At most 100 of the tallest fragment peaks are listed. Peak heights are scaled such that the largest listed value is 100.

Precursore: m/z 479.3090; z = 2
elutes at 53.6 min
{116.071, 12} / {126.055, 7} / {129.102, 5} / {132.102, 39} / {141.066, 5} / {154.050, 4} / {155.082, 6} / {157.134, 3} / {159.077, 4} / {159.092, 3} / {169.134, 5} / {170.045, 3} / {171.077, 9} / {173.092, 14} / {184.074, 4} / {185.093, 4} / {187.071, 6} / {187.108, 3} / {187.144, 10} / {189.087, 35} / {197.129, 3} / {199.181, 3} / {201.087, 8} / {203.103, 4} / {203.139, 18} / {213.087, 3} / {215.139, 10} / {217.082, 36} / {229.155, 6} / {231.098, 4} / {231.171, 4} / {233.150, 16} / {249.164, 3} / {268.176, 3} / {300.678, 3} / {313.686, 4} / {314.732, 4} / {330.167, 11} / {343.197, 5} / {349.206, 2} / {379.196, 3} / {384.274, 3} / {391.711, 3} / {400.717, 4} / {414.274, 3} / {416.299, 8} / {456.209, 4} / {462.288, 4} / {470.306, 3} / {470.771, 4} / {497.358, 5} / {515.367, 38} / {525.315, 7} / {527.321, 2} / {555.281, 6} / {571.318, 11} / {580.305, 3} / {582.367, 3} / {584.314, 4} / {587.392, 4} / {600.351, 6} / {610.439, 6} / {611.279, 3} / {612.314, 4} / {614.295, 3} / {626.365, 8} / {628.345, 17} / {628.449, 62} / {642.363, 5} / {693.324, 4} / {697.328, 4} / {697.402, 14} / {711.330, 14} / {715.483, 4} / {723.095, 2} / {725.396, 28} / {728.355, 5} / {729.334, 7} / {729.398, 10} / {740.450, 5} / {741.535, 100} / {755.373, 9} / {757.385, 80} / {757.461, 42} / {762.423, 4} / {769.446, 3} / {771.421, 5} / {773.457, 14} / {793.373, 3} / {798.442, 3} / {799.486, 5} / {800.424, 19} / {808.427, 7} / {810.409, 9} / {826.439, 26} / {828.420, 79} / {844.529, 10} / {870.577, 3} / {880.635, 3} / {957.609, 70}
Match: SELLVRKL, 99%
Mods: none
Chemical formula: C43H80N12O12
Mass error: +1.6 ppm
Protein: Kinesin light chain 4 (KLC4, Q9NSK0)
Protein positions: 566-573
Precursor neutral mass: 956.603 Da
Explained peaks: 741.535 [y6]; 957.609 [precursor]; 628.449 [y5]; 132.102 [y1]; 515.367 [y4]; 217.082 [b2]; 189.087 [a2]; 330.167 [b3]; 416.299 [y3]; 497.358 [y4-H2O]; 314.732 [y5++]; 384.274 [int VRK]; 870.577 [y7]; 470.306 [precursor-H2O++]

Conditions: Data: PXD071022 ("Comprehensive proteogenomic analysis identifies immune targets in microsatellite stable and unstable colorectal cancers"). Sampled organism(s): Homo sapiens. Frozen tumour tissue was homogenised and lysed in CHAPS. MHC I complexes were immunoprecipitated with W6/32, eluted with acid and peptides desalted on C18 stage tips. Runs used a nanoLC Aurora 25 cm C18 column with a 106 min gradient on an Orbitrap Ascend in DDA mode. Recorded for this sample: material: primary tumor tissue (large intestine); clinical group: colorectal adenocarcinoma; extract: HLA class I peptides (W6/32 immunoprecipitation). Enzyme: none (no digestion step). MS/MS acquired on Orbitrap Ascend.